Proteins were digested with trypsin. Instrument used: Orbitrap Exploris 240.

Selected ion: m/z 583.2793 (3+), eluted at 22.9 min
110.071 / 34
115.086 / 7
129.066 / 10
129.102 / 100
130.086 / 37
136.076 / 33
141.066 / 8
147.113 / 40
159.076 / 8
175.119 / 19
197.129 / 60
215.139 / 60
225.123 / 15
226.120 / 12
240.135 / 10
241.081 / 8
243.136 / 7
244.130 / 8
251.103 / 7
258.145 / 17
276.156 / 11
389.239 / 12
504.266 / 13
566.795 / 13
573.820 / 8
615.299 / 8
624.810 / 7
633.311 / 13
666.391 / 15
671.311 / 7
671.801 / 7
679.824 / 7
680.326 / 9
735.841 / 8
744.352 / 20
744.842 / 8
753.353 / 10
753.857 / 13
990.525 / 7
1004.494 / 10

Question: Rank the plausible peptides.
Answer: ELEEDKENKEDLEK
Chance of being right: 0.99
Not ruled out: n/a

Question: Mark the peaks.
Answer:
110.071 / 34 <none>
115.086 / 7 <none>
129.066 / 10 <none>
129.102 / 100 <y1-H2O>
130.086 / 37 <y1-NH3>
136.076 / 33 <none>
141.066 / 8 <none>
147.113 / 40 <y1>
159.076 / 8 <none>
175.119 / 19 <none>
197.129 / 60 <none>
215.139 / 60 <a2>
225.123 / 15 <b2-H2O>
226.120 / 12 <none>
240.135 / 10 <none>
241.081 / 8 <none>
243.136 / 7 <b2>
244.130 / 8 <DK internal>
251.103 / 7 <none>
258.145 / 17 <y2-H2O>
276.156 / 11 <y2>
389.239 / 12 <y3>
504.266 / 13 <y4>
566.795 / 13 <y9²⁺>
573.820 / 8 <none>
615.299 / 8 <y5-H2O>
624.810 / 7 <none>
633.311 / 13 <y5>
666.391 / 15 <none>
671.311 / 7 <none>
671.801 / 7 <none>
679.824 / 7 <y11-H2O²⁺>
680.326 / 9 <y11-NH3²⁺>
735.841 / 8 <none>
744.352 / 20 <b6>
744.842 / 8 <y12-NH3²⁺>
753.353 / 10 <y12²⁺>
753.857 / 13 <y12²⁺ 13C>
990.525 / 7 <none>
1004.494 / 10 <y8>

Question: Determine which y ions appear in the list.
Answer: y1, y2, y3, y4, y5, y8, y9 and y12.

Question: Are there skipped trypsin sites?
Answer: The enzyme failed to cut after K6 and K9, giving a count of 2.